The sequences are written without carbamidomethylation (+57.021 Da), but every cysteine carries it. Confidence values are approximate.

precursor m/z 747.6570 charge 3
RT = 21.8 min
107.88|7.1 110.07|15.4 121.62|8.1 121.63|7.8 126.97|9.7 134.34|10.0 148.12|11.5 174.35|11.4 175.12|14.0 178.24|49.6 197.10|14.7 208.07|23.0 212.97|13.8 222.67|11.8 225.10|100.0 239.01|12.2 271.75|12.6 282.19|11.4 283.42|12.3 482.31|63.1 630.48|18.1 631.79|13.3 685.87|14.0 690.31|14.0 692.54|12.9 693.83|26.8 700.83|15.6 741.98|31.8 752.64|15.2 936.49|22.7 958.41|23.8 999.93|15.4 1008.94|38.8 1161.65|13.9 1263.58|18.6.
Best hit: SHTSNDEAHYM[Dioxidation]STHEPPIR - tentative, 40%
Precursor neutral mass: 2239.949 Da
Annotation:
225.10 b2
482.31 y4
1008.94 y17++
741.98 parent-NH3+++
958.41 y16++
936.49 y8
999.93 y17-H2O++
110.07 immonium H
197.10 a2
175.12 y1
631.79 y10++

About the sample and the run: Sample origin: Prevotella intermedia ATCC 25611 = DSM 20706. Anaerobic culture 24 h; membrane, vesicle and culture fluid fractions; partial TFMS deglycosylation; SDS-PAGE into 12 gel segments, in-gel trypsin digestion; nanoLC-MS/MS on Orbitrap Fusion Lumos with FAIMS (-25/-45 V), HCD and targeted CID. Sample conditions: strain: ATCC 25611; medium: brain-heart infusion and tryptic soy broth with hemin, vitamin K and cysteine; time: 24 h growth. The peptides result from digestion with trypsin. Spectra from Orbitrap Fusion Lumos, fragmentation method HCD.